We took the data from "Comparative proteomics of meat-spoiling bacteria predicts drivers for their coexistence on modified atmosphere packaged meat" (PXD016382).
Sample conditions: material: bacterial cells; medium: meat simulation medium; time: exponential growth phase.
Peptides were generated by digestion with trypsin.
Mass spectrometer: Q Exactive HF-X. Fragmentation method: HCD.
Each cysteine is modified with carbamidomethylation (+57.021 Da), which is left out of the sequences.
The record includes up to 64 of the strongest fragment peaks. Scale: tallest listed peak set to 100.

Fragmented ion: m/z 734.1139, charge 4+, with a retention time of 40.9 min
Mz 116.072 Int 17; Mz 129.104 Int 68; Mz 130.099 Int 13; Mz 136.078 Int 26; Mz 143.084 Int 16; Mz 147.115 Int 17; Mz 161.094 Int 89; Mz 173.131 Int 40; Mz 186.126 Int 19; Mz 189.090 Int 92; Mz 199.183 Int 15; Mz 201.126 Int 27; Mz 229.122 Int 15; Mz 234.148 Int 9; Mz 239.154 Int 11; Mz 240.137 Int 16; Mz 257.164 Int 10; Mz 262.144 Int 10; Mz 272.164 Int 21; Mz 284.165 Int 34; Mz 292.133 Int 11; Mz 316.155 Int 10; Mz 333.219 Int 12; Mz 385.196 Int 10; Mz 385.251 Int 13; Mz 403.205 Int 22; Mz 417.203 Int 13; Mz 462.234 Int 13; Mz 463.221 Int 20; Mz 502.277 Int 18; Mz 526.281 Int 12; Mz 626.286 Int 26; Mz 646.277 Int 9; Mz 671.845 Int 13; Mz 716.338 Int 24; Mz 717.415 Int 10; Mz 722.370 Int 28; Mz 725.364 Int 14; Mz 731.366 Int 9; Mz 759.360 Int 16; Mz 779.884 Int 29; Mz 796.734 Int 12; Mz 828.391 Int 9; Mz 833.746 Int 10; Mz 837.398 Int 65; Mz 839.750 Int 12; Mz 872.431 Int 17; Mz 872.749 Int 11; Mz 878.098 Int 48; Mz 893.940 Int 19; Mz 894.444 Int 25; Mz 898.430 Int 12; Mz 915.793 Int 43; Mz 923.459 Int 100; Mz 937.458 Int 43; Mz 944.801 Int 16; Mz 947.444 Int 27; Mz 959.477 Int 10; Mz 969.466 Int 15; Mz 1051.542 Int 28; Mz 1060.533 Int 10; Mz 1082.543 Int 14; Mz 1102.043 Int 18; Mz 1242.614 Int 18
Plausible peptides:
1. TSIDEGKTDISLDDTYQKPTVYSNDK [almost certain]
Mods: none
Elemental formula: C125H197N31O50
Precursor mass error: +15.0 ppm
Explained intensity: 73%
Organism: Carnobacterium divergens
Residues whose order the peaks leave open: G6-K7, T8-D9, Y16-Q17, P19-V21, S23-N24
Peaks accounted for:
147.115	y1
262.144	y2
463.221	y4
626.286	y5
923.459	y8
462.234	y8^2+
526.281	y9^2+
671.845	y11^2+
722.370	y12^2+
779.884	y13^2+
837.398	y14^2+
893.940	y15^2+
937.458	y16^2+
1102.043	y19^2+
796.734	y21^3+
839.750	y22^3+
878.098	y23^3+
915.793	y24^3+
944.801	y25^3+
189.090	b2
417.203	b4
731.366	b7
947.444	b9
1060.533	b10
129.104	y1-H2O
828.391	y14-H2O^2+
284.165	b3-H2O
161.094	a2
173.131	internal SI-CO
186.126	internal GK
201.126	internal SI
229.122	internal ID
257.164	internal QK
292.133	internal YQ
316.155	internal SID
136.078	imm(Y)
894.444	y15^2+ 13C